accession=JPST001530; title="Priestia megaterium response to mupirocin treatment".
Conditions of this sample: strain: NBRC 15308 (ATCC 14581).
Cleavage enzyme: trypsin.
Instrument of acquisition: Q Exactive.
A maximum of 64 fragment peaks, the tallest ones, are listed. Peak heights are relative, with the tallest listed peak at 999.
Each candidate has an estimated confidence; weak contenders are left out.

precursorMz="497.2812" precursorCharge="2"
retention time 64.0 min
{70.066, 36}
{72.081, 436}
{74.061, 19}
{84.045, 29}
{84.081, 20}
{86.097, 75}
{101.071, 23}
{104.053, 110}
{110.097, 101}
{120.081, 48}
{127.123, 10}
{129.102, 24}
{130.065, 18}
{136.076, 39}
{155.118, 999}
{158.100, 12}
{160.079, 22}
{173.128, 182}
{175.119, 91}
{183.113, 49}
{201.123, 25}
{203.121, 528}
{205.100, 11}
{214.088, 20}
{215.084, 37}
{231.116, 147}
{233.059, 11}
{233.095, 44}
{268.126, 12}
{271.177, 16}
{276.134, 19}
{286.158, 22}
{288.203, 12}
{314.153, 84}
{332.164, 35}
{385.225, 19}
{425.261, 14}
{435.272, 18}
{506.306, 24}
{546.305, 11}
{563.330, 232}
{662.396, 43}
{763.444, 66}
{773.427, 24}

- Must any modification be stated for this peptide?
  No, there is none to report.

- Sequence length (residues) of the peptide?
  9 residues long.

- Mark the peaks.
  175.119 is y(1) +R | 288.203 is y(2) +I | 435.272 is y(3) +F | 506.306 is y(4) +A | 563.330 is y(5) +G | 662.396 is y(6) +V | 763.444 is y(7) +T | 231.116 is b(2) +VM | 332.164 is b(3) +T | 271.177 is y(2)-NH3 | 546.305 is y(5)-NH3 | 314.153 is b(3)-H2O | 203.121 is a(2) | 173.128 is internal-TV-CO | 183.113 is internal-TV-H2O | 201.123 is internal-TV | 205.100 is internal-MT-CO | 215.084 is internal-MT-H2O | 233.095 is internal-MT | 276.134 is internal-GAF | 72.081 is immonium V | 74.061 is immonium T | 86.097 is immonium L/I | 104.053 is immonium M | 120.081 is immonium F

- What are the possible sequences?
  VMTVGAFIR
Confidence: very high

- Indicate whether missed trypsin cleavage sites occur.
  It has none.